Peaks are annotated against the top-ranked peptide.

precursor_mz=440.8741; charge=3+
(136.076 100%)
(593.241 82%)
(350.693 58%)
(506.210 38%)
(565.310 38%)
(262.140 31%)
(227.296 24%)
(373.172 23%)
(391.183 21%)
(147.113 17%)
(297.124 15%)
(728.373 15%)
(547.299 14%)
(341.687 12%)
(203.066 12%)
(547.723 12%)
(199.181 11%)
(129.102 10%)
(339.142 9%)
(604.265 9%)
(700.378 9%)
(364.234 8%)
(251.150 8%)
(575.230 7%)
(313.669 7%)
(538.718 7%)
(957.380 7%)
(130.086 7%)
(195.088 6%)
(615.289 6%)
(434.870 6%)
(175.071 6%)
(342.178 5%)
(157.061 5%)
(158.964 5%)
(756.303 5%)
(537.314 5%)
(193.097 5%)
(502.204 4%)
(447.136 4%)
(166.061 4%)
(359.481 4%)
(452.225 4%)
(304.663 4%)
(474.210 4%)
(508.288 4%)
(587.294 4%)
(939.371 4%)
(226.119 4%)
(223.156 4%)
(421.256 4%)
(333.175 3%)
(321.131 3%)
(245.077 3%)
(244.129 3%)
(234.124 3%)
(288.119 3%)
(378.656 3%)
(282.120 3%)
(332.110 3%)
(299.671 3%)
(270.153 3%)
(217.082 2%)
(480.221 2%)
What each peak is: y1 +K = 147.113 | y2 +D = 262.140 | y3 +E = 391.183 | y4 +D = 506.210 | y5 +S = 593.241 | y5 2+ = 297.124 | y6 +Y = 756.303 | y6 2+ = 378.656 | y9 +GSG = 957.380 | y10 2+ +H = 547.723 | y11 2+ +I = 604.265 | b3 +IIH = 364.234 | b4 +G = 421.256 | b5 +S = 508.288 | b6 +G = 565.310 | b7 +Y = 728.373 | y1-H2O = 129.102 | y1-NH3 = 130.086 | y2-H2O = 244.129 | y3-H2O = 373.172 | y5-H2O = 575.230 | y5-H2O 2+ = 288.119 | y9-H2O = 939.371 | y10-H2O 2+ = 538.718 | b6-H2O = 547.299 | a2 = 199.181 | a6 = 537.314 | a7 = 700.378 | prec-H2O 3+ = 434.870 | int SD-CO = 175.071 | int HG = 195.088 | int SD = 203.066 | int DE-CO = 217.082 | int IH-CO = 223.156 | int DE = 245.077 | int IH = 251.150 | int HGS = 282.120 | int SDE = 332.110 | int HGSG = 339.142 | int SDED = 447.136 | immonium Y = 136.076
Putative peptide: IIHGSGYSDEDK (confidence 99%)
Chemical formula: C56H85N15O22; Precursor error: +0.8 ppm; Backbone bonds with an ion: 11 of 11; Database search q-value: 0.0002; Source protein: Guanine nucleotide-binding protein G(q) subunit alpha (GNAQ, P50148); Order taken from the database: none

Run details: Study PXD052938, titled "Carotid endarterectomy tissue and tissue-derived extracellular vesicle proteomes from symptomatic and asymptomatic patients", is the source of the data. The analysed material came from Homo sapiens. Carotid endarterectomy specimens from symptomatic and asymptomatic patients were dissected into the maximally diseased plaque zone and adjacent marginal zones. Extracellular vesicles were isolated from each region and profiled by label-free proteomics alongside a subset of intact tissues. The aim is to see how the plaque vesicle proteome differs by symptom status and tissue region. Enzymatic digestion was performed using trypsin. Acquired on Orbitrap Exploris 480 with HCD.